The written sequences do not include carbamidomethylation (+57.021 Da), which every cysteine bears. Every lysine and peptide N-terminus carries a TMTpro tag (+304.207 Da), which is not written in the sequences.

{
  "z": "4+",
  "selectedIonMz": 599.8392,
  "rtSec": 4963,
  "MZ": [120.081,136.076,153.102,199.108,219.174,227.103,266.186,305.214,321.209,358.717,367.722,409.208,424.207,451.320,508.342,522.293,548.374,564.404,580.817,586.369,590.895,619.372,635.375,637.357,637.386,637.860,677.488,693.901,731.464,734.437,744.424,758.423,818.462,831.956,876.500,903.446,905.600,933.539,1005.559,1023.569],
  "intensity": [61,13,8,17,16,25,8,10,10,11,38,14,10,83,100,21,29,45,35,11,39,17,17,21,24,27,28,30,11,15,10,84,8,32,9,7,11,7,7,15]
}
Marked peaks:
* 451.320 = y1 +K
* 508.342 = y2 +G
* 637.386 = y3 +E
* 734.437 = y4 +P
* 367.722 = y4^2
* 876.500 = b5
* 1023.569 = b6 +F
* 580.817 = b7^2 +H
* 637.357 = b8^2 +L
* 693.901 = b9^2 +L
* 758.423 = b10^2 +E
* 831.956 = b11^2 +F
* 619.372 = y3-H2O
* 358.717 = y4-H2O^2
* 1005.559 = b6-H2O
* 199.108 = PE-CO internal
* 227.103 = PE internal
* 120.081 = Imm-F
* 305.214 = intact tag
* 637.860 = b8^2 M+1
Top hit: VEELTFHLLEFPEGK
Probability correct: 99%
Modifications: only the fixed ones; Chemical formula: C100[13C]14H176N20[15N]4O31; Calculated monoisotopic mass: 2395.3284 Da; Error: -0.3 ppm; Bonds covered: 10 of 14; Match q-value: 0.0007; Organism: Mus musculus; Precursor neutral mass: 2395.328 Da; Order not shown by the fragments: V1-T5

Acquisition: The sample was prepared from Mus musculus. Conditions of this sample: extract: streptavidin-enriched biotinylated proteins; fraction: fraction 7. Cleaved with trypsin. Method used for fragmentation: HCD.